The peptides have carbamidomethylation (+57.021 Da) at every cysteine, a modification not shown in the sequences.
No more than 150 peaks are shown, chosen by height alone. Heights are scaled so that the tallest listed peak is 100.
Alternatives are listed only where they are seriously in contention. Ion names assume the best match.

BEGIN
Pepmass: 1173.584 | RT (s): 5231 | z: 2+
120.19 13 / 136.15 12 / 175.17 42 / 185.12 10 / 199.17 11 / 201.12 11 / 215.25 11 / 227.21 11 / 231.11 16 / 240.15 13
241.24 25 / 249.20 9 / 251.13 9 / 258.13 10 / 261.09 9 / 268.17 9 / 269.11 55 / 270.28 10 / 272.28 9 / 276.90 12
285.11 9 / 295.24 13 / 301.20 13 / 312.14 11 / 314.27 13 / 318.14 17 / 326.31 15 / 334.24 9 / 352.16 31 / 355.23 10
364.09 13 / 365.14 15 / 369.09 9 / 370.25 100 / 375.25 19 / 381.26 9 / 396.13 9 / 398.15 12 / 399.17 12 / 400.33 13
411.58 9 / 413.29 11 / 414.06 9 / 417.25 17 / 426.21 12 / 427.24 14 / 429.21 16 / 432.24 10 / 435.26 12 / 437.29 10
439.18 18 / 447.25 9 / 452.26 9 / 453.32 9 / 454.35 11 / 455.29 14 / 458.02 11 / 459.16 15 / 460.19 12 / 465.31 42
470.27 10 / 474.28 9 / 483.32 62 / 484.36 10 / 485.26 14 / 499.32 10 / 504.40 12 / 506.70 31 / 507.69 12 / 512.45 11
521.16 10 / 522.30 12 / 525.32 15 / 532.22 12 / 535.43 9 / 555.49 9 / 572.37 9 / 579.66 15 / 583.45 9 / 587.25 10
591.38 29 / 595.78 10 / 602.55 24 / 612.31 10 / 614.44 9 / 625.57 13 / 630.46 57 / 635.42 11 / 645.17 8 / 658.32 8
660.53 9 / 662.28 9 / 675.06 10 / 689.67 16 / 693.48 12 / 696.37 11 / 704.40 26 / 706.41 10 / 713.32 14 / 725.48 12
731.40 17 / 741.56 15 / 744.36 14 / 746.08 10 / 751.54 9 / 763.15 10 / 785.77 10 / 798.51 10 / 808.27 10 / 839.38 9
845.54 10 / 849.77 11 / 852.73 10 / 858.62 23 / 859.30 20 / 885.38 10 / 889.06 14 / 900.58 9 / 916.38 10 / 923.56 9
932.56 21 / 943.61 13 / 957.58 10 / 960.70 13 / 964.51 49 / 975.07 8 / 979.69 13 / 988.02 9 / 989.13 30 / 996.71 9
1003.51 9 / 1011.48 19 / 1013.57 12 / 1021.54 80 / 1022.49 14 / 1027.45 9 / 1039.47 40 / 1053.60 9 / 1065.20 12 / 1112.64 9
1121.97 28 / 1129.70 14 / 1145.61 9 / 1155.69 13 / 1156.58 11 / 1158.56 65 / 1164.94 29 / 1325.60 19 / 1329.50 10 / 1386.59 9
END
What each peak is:
y1: 175.17
y3: 375.25
y4: 504.40
y5: 591.38
y6: 704.40
y8: 964.51
y9: 1021.54
y10: 1158.56
y18^2: 1039.47
b2: 269.11
b3: 370.25
b4: 483.32
b5: 630.46
b6: 731.40
b7: 845.54
b11: 1325.60
y9-18: 1003.51
b2-18: 251.13
b3-18: 352.16
b4-18: 465.31
b5-18: 612.31
b6-18: 713.32
a2: 241.24
a4: 455.29
y16^2 or a8: 932.56
immonium F: 120.19
immonium Y: 136.15
b4 M+1: 484.36
y9 M+1: 1022.49
Match: [+26.0157]-IETLFTNDLDHGPYISETVR (good)
Theoretical neutral mass: 2345.1539 Da
Share of listed intensity explained: 38%
Bond coverage: 14 of 19
Neutral mass: 2345.153 Da
Order not shown by the fragments: I1-E2, D8-D10, P13-Y14, T18-V19

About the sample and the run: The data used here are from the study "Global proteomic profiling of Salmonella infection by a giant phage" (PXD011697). Taxon: Salmonella phage SPN3US. Cleaved with trypsin. Analysis was carried out on Orbitrap Fusion Lumos. Fragment m/z values are accurate only to about 0.5.